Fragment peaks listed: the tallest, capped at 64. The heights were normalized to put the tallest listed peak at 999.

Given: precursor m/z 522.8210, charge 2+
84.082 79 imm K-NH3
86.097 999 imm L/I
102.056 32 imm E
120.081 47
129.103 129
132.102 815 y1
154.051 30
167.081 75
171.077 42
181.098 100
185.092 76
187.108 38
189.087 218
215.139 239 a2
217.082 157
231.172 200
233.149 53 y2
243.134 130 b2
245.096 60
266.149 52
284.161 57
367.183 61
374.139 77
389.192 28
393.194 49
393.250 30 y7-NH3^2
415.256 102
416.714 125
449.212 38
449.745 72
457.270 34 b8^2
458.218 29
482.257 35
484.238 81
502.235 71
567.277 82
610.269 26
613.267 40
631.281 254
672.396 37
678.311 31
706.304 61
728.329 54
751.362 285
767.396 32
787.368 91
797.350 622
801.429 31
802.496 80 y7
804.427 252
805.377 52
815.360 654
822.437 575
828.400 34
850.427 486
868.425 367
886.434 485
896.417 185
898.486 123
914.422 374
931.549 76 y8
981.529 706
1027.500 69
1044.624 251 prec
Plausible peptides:
1) LEEAKKITI - low
2) LETLQKVTI - very low
The fragments do not clearly separate these candidates.
Neutral mass: 1043.627 Da

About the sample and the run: This one is from Homo sapiens. Sample details: extract: MHC class I immunoprecipitated peptides. The peptides were measured without protease digestion. Spectra from orbitrap.